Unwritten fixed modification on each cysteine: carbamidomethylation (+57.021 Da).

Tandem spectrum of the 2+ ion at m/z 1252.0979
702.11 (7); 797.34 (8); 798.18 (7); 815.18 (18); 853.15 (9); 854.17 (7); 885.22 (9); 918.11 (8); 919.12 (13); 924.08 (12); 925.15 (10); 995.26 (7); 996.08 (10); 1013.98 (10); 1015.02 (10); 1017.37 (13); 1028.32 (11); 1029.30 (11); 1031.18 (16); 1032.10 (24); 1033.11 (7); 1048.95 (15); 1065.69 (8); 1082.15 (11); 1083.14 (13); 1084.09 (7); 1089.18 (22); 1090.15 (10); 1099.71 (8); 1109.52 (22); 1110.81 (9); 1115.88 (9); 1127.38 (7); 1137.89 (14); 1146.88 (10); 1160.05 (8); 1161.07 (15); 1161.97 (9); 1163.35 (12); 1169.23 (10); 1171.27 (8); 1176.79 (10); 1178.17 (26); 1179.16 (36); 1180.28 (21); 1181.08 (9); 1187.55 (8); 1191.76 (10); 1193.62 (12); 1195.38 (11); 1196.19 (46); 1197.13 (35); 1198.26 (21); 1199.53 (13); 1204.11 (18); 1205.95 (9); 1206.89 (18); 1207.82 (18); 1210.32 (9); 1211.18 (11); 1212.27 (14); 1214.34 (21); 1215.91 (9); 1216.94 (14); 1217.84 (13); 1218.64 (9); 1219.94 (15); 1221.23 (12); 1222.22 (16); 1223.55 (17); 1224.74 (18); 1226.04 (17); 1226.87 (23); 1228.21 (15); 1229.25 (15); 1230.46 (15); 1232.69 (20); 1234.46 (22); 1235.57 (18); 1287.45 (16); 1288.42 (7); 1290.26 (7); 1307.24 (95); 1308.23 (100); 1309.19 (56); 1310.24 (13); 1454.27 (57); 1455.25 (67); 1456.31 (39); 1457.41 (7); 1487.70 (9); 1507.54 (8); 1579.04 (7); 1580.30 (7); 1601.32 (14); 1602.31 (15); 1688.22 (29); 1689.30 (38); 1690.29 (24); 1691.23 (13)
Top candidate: NLTEDEISFFPQSAANYMNLAK [confident, 99%]
Mods: none | Elemental formula: C111H167N27O37S | Precursor error: +3.0 ppm | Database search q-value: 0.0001 | Order taken from the database: N1-E6, N16-K22
Assigned peaks: 1307.24 = y12+ | 1454.27 = y13+ | 1196.19 = b10+ | 1179.16 = b10-NH3+ | 1197.13 = b10+ 13C | 1178.17 = b10-H2O+ | 1032.10 = b9-NH3+ | 1180.28 = b10-NH3+ 13C | 815.18 = b7+ | 1031.18 = b9-H2O+ | 1602.31 = y14+ 13C | 1601.32 = y14+ | 924.08 = y8+ | 1082.15 = y10+ | 885.22 = b8-NH3+ | 1210.32 = y11+ | 853.15 = y7+ | 995.26 = y9+ | 1290.26 = y12-NH3+ | 702.11 = b6+ | 1033.11 = b9-NH3+ 13C

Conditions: Digestion was done with trypsin. Fragmentation: CID. Expect fragment mass errors of up to 0.5 m/z.